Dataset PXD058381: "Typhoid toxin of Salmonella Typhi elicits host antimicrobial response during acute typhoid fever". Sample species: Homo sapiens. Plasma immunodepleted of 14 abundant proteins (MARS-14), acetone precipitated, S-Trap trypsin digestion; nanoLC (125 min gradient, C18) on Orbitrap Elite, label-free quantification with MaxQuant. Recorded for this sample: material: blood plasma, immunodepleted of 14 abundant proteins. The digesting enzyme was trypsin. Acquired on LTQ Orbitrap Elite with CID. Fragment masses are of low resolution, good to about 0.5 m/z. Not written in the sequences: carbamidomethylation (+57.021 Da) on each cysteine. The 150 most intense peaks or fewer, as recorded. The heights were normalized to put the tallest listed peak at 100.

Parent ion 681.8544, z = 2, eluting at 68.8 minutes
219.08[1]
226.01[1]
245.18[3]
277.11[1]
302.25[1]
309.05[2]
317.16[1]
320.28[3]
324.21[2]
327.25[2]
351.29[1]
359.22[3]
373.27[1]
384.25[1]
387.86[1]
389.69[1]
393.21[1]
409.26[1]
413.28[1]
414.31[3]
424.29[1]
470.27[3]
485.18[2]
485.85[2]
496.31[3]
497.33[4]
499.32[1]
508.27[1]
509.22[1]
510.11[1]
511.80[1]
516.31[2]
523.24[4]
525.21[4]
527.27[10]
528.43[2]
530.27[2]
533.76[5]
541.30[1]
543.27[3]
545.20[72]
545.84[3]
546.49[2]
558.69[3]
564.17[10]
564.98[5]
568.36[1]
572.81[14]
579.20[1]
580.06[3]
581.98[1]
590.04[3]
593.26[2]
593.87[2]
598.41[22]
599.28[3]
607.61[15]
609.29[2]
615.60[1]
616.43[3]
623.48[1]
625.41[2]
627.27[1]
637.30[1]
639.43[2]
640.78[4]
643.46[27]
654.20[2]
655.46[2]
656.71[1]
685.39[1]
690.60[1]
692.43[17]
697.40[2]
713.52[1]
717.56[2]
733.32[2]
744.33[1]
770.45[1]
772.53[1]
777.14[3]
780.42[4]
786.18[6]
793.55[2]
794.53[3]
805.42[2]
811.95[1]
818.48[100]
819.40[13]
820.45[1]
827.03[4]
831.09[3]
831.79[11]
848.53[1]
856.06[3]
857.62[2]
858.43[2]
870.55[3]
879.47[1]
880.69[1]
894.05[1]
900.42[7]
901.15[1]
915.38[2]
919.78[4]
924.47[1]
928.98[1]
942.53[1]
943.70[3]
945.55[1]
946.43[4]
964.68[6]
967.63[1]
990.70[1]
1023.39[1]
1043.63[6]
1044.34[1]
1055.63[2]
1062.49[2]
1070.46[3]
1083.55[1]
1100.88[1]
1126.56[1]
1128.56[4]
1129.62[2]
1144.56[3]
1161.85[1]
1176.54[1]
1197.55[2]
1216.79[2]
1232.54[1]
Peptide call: RDTANLFPQTSL
Est. probability: 99%
Close rivals: none close
Theoretical neutral mass: 1361.6939 Da | Error: +0.2 ppm | Cleavages seen: 4 of 11 | Protein match: Ceruloplasmin (CP, P00450) | Location: 672-683 | Protein's organism: Homo sapiens | Measured neutral mass: 1361.694 Da | Cleavage: one end was not made by the enzyme | Order not shown by the fragments: R1-L6, P8-Q9, S11-L12
Peaks accounted for:
ion	m/z
y(3)	320.28
y(5)-H2O	527.27
y(5)-H2O M+1	528.43
y(5)	545.20
b(10) 2+	572.81
b(11)-H2O 2+	607.61
a(6)	643.46
y(6)	692.43
b(7)	818.48
b(7) M+1	819.40
b(9)	1043.63
b(10)	1144.56